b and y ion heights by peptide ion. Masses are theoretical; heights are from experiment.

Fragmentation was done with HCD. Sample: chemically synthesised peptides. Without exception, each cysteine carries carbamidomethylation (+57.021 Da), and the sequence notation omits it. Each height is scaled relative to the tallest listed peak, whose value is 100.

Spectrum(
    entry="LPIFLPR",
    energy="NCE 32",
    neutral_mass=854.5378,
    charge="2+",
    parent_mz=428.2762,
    mz=[175.119,211.144,272.172,324.228,371.734,385.256,471.297,532.324,645.408,742.461],
    RelativeIntensity=[3,25,8,1,35,13,2,100,57,24],
    assignment=["y1","b2","y2","b3","y6²⁺","y3","b4","y4","y5","y6"]
)

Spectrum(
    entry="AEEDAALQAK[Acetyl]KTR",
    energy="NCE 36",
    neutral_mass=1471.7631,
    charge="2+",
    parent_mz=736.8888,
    mz=[175.119,201.087,276.167,330.130,387.235,404.262,443.777,445.157,479.296,514.814,516.194,572.328,574.367,587.231,636.849,645.404,701.370,773.463,886.547,957.584,1028.621,1143.648,1272.691],
    RelativeIntensity=[16,52,16,10,10,16,10,16,6,10,10,5,19,13,14,59,3,80,100,91,38,38,30],
    assignment=["y1","b2","y2","b3","y6²⁺","y3","y7²⁺","b4","y8²⁺","y9²⁺","b5","y10²⁺","y4","b6","y11²⁺","y5","y12²⁺","y6","y7","y8","y9","y10","y11"]
)

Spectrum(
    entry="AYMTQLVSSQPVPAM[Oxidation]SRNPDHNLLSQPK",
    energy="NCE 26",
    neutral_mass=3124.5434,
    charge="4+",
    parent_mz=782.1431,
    mz=[235.108,244.166,366.148,467.196,468.767,595.254,607.641,673.014,708.339,773.722,806.745,807.407,844.439,910.957,920.808,936.526,960.491,964.488,1009.018,1073.047,1109.530,1116.563,1160.079,1209.613],
    RelativeIntensity=[21,2,2,6,2,4,27,23,16,16,14,19,6,100,9,2,2,4,100,4,2,7,14,4],
    assignment=["b2","y2","b3","b4","y8²⁺","b5","y16³⁺","y18³⁺","b6","y21³⁺","y22³⁺","b7","y23³⁺","y16²⁺","y25³⁺","y8","y17²⁺","y26³⁺","y18²⁺","y19²⁺","b10","y20²⁺","y21²⁺","y22²⁺"]
)

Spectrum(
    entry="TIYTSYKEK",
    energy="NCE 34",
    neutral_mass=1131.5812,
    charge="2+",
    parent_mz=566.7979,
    mz=[147.113,215.139,276.155,378.202,404.250,459.732,479.250,516.274,567.314,654.346,755.393,918.457,1031.541],
    RelativeIntensity=[2,29,5,3,14,9,1,2,11,24,35,100,2],
    assignment=["y1","b2","y2","b3","y3","y7²⁺","b4","y8²⁺","y4","y5","y6","y7","y8"]
)